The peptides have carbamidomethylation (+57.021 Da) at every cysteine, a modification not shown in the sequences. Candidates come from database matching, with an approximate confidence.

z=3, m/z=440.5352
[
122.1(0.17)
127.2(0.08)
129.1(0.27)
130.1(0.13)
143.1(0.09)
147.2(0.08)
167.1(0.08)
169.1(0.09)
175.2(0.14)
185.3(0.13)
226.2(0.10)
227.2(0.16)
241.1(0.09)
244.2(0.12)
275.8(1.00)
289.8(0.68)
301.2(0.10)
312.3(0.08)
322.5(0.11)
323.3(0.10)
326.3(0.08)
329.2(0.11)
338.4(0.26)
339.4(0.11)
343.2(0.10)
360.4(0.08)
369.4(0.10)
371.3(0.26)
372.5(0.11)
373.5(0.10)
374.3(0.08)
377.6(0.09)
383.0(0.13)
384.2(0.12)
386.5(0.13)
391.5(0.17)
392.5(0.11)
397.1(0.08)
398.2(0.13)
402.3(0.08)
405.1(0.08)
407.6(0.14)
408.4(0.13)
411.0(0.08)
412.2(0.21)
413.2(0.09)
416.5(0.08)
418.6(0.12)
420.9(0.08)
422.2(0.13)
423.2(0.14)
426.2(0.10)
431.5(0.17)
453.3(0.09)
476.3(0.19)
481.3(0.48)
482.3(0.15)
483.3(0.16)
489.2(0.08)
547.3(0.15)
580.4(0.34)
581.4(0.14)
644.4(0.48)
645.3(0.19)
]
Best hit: SRGPT[Phospho]PPAM[Oxidation]GPR 0.90 / S[Phospho]RGPTPPAM[Oxidation]GPR 0.05
Too few site-determining ions to place the modification firmly.
Mods: phosphorylation on T5 and oxidation on M9; Precursor error: -1.2 ppm; Bond coverage: 9 of 11; Taxon: Homo sapiens; Measured neutral mass: 1318.584 Da; Order not shown by the fragments: S1-R2, G10-P11
Matched peaks (top candidate): y1 +R (175.2), y3 +GP (329.2), y4 +M[Oxidation] (476.3), y5 +A (547.3), y6 +P (644.4), y7(2+) +P (371.3), b2 +SR (244.2), b3 +G (301.2), b4 +P (398.2), y3-NH3 (312.3), b2-H2O (226.2), b5-H3PO4 (481.3), b5-H3PO4(2+) (241.1), b6-H3PO4(2+) (289.8), b7-H3PO4(2+) (338.4), b5-H3PO4+i (482.3), y6+i (645.3)

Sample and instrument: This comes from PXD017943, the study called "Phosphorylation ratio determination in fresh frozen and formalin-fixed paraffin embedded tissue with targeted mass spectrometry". Taxonomy: Homo sapiens. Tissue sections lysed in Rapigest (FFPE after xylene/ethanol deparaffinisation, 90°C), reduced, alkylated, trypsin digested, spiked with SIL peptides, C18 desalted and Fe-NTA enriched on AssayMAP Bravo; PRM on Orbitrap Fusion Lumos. Conditions of this sample: material: formalin-fixed paraffin-embedded brain tissue; clinical group: normal brain. Which instrument? Orbitrap Fusion Lumos. Fragment tolerance: 0.5 m/z.